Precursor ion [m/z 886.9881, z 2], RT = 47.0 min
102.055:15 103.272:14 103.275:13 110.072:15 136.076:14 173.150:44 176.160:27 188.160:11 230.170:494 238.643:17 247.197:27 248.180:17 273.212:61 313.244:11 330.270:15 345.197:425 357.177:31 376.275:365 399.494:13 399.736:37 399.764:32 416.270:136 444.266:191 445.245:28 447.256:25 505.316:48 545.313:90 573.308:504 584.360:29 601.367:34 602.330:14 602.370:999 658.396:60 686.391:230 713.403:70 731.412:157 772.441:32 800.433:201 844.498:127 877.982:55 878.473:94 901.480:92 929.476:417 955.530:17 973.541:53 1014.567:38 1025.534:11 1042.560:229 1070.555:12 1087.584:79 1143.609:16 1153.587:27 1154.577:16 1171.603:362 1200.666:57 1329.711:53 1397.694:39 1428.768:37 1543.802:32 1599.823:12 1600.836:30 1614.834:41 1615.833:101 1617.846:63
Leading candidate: (tmt)-DVELNELEPEK(tmt)
Chance of being right: 99%
Modified residues: a TMT 6/10/11-plex tag on the N-terminus and a TMT 6/10/11-plex tag on K11
Theoretical neutral mass: 1771.9609 Da
Error: +0.4 ppm
Bonds covered: 10 of 10
From protein: Amino acid transporter heavy chain SLC3A2 (Slc3a2, Q794F9)
Protein positions: 11-21
Organism: Rattus norvegicus
Neutral mass: 1771.962 Da
Explained peaks:
102.055 15 imm. E
103.272 14 unknown
103.275 13 unknown
110.072 15 unknown
136.076 14 unknown
173.150 44 unknown
176.160 27 unknown
188.160 11 unknown
230.170 494 whole tag
238.643 17 unknown
247.197 27 unknown
248.180 17 unknown
273.212 61 unknown
313.244 11 unknown
330.270 15 unknown
345.197 425 b1
357.177 31 int ELN
376.275 365 y1
399.494 13 unknown
399.736 37 unknown
399.764 32 unknown
416.270 136 a2
444.266 191 b2
445.245 28 unknown
447.256 25 unknown
505.316 48 y2
545.313 90 a3
573.308 504 b3
584.360 29 y3-H2O
601.367 34 unknown
602.330 14 unknown
602.370 999 y3
658.396 60 a4
686.391 230 b4
713.403 70 y4-H2O
731.412 157 y4
772.441 32 a5
800.433 201 b5
844.498 127 y5
877.982 55 precursor-H2O++
878.473 94 precursor-NH3++
901.480 92 a6
929.476 417 b6
955.530 17 y6-H2O
973.541 53 y6
1014.567 38 a7
1025.534 11 b7-NH3
1042.560 229 b7
1070.555 12 y7-NH3
1087.584 79 y7
1143.609 16 a8
1153.587 27 b8-H2O
1154.577 16 b8-NH3
1171.603 362 b8
1200.666 57 y8
1329.711 53 y9
1397.694 39 b10
1428.768 37 y10
1543.802 32 unknown
1599.823 12 unknown
1600.836 30 unknown
1614.834 41 unknown
1615.833 101 unknown
1617.846 63 unknown

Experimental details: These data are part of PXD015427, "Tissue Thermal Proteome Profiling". The biological material was derived from Rattus norvegicus. Enzymatic digestion was performed using trypsin. Fragmentation by HCD; spectra measured on Q Exactive.